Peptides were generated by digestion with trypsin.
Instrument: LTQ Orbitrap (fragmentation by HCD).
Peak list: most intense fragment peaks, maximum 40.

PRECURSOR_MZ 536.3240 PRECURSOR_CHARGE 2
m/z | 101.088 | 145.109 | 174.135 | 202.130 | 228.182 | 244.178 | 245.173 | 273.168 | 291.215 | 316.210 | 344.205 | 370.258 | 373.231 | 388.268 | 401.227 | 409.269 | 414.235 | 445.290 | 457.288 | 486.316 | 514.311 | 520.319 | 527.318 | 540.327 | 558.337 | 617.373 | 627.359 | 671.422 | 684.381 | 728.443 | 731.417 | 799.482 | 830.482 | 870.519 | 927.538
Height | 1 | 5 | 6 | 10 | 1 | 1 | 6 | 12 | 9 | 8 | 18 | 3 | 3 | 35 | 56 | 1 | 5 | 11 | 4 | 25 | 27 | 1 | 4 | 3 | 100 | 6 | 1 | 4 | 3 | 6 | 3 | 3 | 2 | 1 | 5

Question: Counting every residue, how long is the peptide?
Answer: The peptide is 9 residues long.

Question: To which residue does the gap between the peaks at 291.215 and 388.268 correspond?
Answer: The peaks are 97.053 apart, matching proline (P) with residue mass 97.053.

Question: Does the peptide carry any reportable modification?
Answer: Yes (an iTRAQ 4-plex tag on the N-terminus and an iTRAQ 4-plex tag on K9).

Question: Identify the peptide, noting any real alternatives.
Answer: (+144.10)-GAPGVTGPK(+144.10) - 0.98

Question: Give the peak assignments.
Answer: 291.215 y1, 388.268 y2, 445.290 y3, 799.482 y7, 870.519 y8, 202.130 b1, 273.168 b2, 627.359 b6, 684.381 b7, 370.258 y2-H2O, 174.135 a1, 245.173 a2, 527.318 prec-H2O^2, 145.109 whole tag

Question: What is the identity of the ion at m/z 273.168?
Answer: The peak at m/z 273.168 belongs to b2, i.e. the first 2 residues (GA), charge 1+.

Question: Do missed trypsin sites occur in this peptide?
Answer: No.

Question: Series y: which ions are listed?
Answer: y1, y2, y3, y7 and y8.

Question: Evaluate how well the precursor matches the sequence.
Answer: The calculated value is m/z 536.3237, and the resulting error is +0.6 ppm.